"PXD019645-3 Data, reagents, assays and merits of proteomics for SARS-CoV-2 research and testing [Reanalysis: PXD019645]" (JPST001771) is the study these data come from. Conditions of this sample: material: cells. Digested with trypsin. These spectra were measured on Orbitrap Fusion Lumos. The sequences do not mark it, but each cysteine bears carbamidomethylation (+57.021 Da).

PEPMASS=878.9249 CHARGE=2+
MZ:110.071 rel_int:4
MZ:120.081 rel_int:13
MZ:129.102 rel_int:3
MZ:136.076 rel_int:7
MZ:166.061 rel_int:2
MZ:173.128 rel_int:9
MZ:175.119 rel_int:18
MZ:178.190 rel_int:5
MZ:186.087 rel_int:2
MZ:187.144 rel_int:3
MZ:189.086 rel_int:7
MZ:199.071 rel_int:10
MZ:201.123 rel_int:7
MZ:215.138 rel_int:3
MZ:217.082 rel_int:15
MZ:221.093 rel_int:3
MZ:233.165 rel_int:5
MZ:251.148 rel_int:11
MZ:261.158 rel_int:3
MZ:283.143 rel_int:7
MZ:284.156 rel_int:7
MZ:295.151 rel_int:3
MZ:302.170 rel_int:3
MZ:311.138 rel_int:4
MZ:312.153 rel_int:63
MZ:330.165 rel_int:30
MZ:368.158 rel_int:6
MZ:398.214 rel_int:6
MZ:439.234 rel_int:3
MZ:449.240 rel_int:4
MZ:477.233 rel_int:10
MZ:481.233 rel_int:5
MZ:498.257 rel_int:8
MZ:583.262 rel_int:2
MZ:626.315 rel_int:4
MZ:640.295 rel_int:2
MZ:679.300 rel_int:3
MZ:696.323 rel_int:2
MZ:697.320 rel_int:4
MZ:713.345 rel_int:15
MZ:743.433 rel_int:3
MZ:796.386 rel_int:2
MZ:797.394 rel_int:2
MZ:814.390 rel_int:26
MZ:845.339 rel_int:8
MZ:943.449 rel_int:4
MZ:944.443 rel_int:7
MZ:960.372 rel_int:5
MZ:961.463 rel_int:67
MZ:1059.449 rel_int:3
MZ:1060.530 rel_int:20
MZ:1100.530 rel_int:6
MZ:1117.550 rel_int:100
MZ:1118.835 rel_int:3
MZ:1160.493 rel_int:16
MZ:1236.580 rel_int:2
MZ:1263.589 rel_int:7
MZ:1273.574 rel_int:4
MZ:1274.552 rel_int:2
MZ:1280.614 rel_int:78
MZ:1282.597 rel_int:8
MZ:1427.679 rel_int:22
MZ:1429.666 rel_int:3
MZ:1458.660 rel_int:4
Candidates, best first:
1. DTLFYGVFTSQWHR | almost certain, 99%
Modifications: none
Theoretical neutral mass: 1755.8369 Da
Matched intensity: 83%
Bond coverage: 11 of 13
Precursor neutral mass: 1755.835 Da
Assignments: y1 175.119; y3 498.257; y4 626.315; y5 713.345; y6 814.390; y7 961.463; y7++ 481.233; y8 1060.530; y9 1117.550; y10 1280.614; y11 1427.679; b2 217.082; b3 330.165; b4 477.233; b5 640.295; b6 697.320; b7 796.386; b8 943.449; y2-NH3 295.151; y5-NH3 696.323; y7-NH3 944.443; y9-NH3 1100.530; y10-NH3 1263.589; b2-H2O 199.071; b3-H2O 312.153; a2 189.086; a3 302.170; a4 449.240; int TL-CO 187.144; int TL 215.138; int YG 221.093; int LF-CO 233.165; int LF 261.158; int FY-CO 283.143; int FY 311.138; int FYG 368.158; imm H 110.071; imm F 120.081; imm Y 136.076